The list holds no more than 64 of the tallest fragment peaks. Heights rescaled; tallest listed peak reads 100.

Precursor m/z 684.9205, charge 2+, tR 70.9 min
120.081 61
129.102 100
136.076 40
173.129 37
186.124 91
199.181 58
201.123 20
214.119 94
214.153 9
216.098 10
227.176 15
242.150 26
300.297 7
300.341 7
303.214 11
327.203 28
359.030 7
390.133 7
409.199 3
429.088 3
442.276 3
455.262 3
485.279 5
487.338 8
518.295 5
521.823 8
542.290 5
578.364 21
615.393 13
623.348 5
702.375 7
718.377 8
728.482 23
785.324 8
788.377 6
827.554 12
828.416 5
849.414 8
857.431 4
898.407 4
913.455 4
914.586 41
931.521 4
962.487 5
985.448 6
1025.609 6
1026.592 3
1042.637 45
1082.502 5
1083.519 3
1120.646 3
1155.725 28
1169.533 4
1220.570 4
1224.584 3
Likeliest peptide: NVIQSVLQAIRK (99%)
Modified residues: none
Chemical formula: C60H109N19O17
Calculated monoisotopic mass: 1367.8249 Da
Matched intensity: 61%
Bond coverage: 8 of 11
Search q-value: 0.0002
Protein match: Cytoplasmic FMR1-interacting protein 1 (Cyfip1, Q7TMB8)
Position in protein: 505-516
Precursor neutral mass: 1367.826 Da
Peak labels:
- y(2)+, 303.21
- y(4)+, 487.34
- y(5)+, 615.39
- y(6)+, 728.48
- y(7)+, 827.55
- y(8)+, 914.59
- y(9)+, 1042.64
- y(9)++, 521.82
- y(10)+, 1155.73
- y(10)++, 578.36
- b(2)+, 214.12
- b(3)+, 327.20
- b(4)+, 455.26
- b(5)+, 542.29
- y(1)-H2O+, 129.10
- y(9)-NH3+, 1025.61
- b(6)-H2O+, 623.35
- a(2)+, 186.12
- IQ-CO internal, 214.15
- QS internal, 216.10
- IQ internal, 242.15

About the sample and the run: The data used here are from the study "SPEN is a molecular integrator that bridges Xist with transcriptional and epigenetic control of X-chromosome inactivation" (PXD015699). The sample material stems from Mus musculus. Sample details: material: nuclear extract; extract: GFP-trap immunoprecipitate. Enzyme: trypsin. Run on Q Exactive HF-X, fragmented with HCD.